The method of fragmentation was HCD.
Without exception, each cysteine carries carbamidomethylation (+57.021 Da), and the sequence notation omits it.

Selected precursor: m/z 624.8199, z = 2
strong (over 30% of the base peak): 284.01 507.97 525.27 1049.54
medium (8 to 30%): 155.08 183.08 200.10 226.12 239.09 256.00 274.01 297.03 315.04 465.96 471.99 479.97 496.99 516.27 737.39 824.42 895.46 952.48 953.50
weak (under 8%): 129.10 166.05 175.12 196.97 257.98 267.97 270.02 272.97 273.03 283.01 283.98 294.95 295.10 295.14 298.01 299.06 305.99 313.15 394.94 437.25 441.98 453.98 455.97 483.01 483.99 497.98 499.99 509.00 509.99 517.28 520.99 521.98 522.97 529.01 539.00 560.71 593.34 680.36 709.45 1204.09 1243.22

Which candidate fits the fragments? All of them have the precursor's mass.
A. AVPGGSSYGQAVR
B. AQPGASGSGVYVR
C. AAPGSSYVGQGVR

Chosen: B (AQPGASGSGVYVR). Matched fragment ions of the b and y series: 1 for A, 11 for B and 2 for C.

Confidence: secure, 99%
Annotation: y1 175.12, y3 437.25, y5 593.34, y6 680.36, y7 737.39, y8 824.42, y9 895.46, y10 952.48, y11 1049.54, y11²⁺ 525.27, b2 200.10, y11-H2O²⁺ 516.27, b2-NH3 183.08, internal-PG 155.08, internal-QP 226.12, internal-PGAS 313.15